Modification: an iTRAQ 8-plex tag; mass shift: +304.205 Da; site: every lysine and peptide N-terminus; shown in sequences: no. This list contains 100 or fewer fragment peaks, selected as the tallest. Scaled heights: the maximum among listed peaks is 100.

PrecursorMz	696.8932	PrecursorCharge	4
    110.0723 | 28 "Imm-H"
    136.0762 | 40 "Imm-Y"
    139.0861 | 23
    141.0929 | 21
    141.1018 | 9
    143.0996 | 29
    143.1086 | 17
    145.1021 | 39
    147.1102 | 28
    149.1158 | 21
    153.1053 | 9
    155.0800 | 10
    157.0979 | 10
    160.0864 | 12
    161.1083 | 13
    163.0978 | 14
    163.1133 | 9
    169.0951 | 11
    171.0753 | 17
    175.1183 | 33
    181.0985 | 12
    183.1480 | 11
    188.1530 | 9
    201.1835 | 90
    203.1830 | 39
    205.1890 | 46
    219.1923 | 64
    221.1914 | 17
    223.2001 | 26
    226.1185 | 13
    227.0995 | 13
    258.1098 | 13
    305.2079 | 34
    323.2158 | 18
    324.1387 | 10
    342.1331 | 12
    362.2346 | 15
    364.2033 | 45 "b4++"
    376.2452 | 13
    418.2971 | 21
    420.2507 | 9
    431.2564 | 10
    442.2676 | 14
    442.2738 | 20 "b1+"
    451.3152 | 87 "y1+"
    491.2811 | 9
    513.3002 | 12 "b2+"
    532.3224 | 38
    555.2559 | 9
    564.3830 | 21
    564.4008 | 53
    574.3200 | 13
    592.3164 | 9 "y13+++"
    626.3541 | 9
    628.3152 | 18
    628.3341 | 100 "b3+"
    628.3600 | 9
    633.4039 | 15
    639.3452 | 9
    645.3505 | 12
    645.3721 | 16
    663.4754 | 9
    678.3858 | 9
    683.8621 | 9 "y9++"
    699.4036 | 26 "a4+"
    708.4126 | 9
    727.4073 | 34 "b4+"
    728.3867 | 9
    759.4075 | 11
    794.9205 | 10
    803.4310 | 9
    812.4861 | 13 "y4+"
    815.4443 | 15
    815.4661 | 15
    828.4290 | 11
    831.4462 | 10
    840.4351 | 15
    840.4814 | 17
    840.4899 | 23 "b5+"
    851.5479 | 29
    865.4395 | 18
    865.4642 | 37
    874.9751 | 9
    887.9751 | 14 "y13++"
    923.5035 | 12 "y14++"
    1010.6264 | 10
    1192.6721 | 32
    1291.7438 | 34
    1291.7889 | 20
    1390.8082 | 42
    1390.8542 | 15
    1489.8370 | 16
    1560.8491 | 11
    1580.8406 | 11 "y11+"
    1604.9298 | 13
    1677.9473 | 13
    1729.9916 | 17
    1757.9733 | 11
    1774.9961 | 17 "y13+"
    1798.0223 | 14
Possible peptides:
1. HADVLVAPPTLPGRDEPYTK - secure, 99%
Formula: C112[13C]14H202N32[15N]2O36; Calculated mass: 2783.5431 Da; Intensity explained: 24%; Cleavages seen: 11 of 19; Taxon: Felis catus; Measured neutral mass: 2783.544 Da; Residues whose order the peaks leave open: T10-L11, P12-E16, P17-T19

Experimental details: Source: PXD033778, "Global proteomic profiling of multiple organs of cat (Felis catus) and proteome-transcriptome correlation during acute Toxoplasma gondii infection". This one is from Felis catus. Conditions of this sample: time: 7 days post-infection. Cleavage enzyme: trypsin. Instrument of acquisition: TripleTOF 5600.